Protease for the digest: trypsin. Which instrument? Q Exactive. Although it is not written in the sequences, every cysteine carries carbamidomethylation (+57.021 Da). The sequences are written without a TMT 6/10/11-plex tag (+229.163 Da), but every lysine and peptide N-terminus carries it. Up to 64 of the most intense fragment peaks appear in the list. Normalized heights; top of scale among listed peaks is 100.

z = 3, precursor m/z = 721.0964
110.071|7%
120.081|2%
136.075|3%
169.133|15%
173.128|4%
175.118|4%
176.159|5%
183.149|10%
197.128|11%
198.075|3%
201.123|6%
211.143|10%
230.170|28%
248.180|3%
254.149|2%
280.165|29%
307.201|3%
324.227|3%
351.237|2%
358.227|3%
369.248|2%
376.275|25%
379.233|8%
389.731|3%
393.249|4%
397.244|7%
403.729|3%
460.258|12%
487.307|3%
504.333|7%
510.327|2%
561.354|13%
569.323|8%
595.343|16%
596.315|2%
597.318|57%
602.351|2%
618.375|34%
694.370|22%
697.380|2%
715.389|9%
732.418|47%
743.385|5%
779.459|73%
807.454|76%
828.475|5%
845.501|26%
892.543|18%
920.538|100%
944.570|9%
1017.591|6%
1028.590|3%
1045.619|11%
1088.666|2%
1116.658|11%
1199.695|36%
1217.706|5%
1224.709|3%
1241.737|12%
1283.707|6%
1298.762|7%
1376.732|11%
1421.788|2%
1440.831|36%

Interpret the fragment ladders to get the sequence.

At charge 3+, a precursor m/z of 721.0964 gives a neutral mass of 2160.267 Da.

The y series is read from the C-terminus and starts from water plus a proton (19.018):
y1 376.275: +357.257 = K(+229.16)
y2 504.333: +128.058 = Q
y3 561.354: +57.021 = G
y4 618.375: +57.021 = G
y5 732.418: +114.043 = N
y6 845.501: +113.083 = L/I
y7 944.570: +99.069 = V
y8 1045.619: +101.049 = T
y10 1241.737: +196.118 = a gap that could be P + V
Whole peptide (MH+) minus the last y ion: 919.54 = a gap, left open

In the b series, reading runs from the N-terminus and begins at a proton (1.007):
b2 460.258: +459.251 = a gap that could be E + T, after taking off the terminal +229.16
b3 597.318: +137.060 = H
b4 694.370: +97.052 = P
b5 807.454: +113.084 = L/I
b6 920.538: +113.084 = L/I
b7 1017.591: +97.053 = P
b8 1116.658: +99.067 = V
b9 1217.706: +101.048 = T

These steps get as far as [gap 459.251]HPLLPVTVLNGGQK, leaving the gaps open. Each L may be isoleucine.

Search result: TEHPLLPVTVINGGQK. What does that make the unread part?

459.251 = [+229.1629]-TE (calculated 459.253)
Peptide mass: 2160.267 Da (calculated).

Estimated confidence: almost certain
Fragment annotation: 920.538: b6; 807.454: b5; 779.459: a5; 597.318: b3; 732.418: y5; 1199.695: b9-H2O; 618.375: y4; 230.170: cleaved tag; 845.501: y6; 376.275: y1; 694.370: b4; 892.543: a6; 169.133: int PV-CO; 561.354: y3; 1241.737: y10; 460.258: b2; 197.128: int PV; 1116.658: b8; 1045.619: y8; 211.143: int PL; 183.149: int PL-CO; 715.389: y5-NH3; 944.570: y7; 569.323: a3; 504.333: y2; 397.244: int PVTV; 110.071: H immonium; 1298.762: b10-H2O; 201.123: int VT; 1017.591: b7; 1217.706: b9; 828.475: y6-NH3; 173.128: int VT-CO; 487.307: y2-NH3; 1028.590: y8-NH3; 1224.709: y10-NH3; 324.227: int PLL; 510.327: int PVTVI; 1088.666: a8